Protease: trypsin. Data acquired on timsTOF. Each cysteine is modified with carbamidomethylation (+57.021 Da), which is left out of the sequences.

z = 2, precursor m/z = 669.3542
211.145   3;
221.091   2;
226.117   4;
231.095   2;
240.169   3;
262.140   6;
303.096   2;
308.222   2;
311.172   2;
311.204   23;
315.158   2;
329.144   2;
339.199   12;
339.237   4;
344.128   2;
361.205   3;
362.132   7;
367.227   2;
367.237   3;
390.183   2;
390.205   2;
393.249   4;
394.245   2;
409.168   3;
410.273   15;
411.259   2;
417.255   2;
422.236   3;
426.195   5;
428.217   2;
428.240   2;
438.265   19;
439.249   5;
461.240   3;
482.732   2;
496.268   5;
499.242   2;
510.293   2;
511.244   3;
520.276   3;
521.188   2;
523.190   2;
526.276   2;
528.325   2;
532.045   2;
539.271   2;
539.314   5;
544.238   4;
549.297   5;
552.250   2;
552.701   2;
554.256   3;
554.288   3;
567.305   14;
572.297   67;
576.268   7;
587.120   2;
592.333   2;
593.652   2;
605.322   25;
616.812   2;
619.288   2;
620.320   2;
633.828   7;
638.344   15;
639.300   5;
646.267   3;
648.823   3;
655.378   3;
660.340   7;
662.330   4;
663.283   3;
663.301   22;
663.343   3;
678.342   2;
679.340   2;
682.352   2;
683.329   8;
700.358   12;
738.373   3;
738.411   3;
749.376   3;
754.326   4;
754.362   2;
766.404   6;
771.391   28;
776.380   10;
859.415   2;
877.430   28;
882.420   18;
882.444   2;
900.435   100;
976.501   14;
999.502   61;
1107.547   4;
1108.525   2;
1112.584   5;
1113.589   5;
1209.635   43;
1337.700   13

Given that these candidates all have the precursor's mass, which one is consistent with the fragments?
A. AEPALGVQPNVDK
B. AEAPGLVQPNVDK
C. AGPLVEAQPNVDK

Best fit: C

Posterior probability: 99%
Peak assignments: y2 at 262.140, y3 at 361.205, y5 at 572.297, y6 at 700.358, y7 at 771.391, y8 at 900.435, y9 at 999.502, y10 at 1112.584, y11 at 1209.635, y11 2+ at 605.322, y12 2+ at 633.828, b3 at 226.117, b4 at 339.199, b5 at 438.265, b6 at 567.305, b7 at 638.344, b8 at 766.404, y5-H2O at 554.288, y6-H2O at 682.352, y6-NH3 at 683.329, y7-NH3 at 754.362, y8-H2O at 882.420, b6-H2O at 549.297, b8-NH3 at 749.376, a4 at 311.204, a5 at 410.273, a6 at 539.314, a8 at 738.411, prec-H2O 2+ at 660.340, prec at 1337.700, internal EAQ at 329.144, internal EAQP at 426.195, internal PLVE at 439.249, y10 iso1 at 1113.589